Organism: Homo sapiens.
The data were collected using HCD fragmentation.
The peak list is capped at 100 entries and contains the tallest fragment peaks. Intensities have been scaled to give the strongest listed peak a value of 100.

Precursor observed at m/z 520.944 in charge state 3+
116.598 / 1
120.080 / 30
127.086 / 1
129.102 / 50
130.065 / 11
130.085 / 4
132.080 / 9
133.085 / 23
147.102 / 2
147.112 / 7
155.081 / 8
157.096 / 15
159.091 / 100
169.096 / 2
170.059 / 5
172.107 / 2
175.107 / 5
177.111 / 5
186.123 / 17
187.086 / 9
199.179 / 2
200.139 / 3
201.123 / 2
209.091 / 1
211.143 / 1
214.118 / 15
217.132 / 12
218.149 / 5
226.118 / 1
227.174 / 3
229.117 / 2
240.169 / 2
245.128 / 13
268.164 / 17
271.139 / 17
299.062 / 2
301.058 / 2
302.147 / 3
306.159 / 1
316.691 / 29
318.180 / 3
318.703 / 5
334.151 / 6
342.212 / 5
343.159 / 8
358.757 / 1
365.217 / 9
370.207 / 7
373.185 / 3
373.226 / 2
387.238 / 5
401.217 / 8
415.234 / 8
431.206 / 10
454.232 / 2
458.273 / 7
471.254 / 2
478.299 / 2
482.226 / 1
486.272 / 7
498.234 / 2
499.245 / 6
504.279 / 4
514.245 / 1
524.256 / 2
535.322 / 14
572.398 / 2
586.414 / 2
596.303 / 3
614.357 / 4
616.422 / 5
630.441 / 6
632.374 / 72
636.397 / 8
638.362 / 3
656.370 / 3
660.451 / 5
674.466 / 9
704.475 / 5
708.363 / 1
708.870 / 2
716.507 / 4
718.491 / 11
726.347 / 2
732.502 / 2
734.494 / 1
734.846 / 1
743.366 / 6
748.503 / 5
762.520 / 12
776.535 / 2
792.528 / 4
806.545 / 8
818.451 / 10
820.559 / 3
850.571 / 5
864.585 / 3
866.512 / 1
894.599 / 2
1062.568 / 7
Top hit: GVNVEPFWPGLFAK [confident]
Mods: none | Molecular formula: C77H109N17O18 | Cleavages seen: 12 of 13 | Source protein: Large ribosomal subunit protein P1 (RPLP1, P05386) | Residues the ladder does not order: G1-V2
Explained peaks:
* 120.08 = imm. F
* 127.09 = internal PG-28
* 129.10 = a2
* 130.09 = y1-17
* 147.11 = y1
* 155.08 = internal PG
* 157.10 = b2
* 159.09 = imm. W
* 186.12 = internal VN-28
* 200.14 = y2-18
* 201.12 = y2-17
* 214.12 = internal VN
* 217.13 = internal PF-28
* 218.15 = y2
* 229.12 = internal VE
* 245.13 = internal PF
* 268.16 = y5^2+
* 271.14 = b3
* 306.16 = internal FW-28
* 316.69 = y6^2+
* 318.18 = internal GLF
* 334.15 = internal FW
* 342.21 = a4
* 343.16 = internal NVE
* 365.22 = y3
* 370.21 = b4
* 401.22 = y7-17^2+
* 415.23 = internal PGLF
* 431.21 = internal PFW
* 471.25 = a5
* 478.30 = y4
* 482.23 = b5-17
* 486.27 = internal PGLFA
* 499.25 = b5
* 535.32 = y5
* 596.30 = b6
* 632.37 = y6
* 726.35 = b7-17
* 743.37 = b7
* 818.45 = y7
* 1062.57 = y9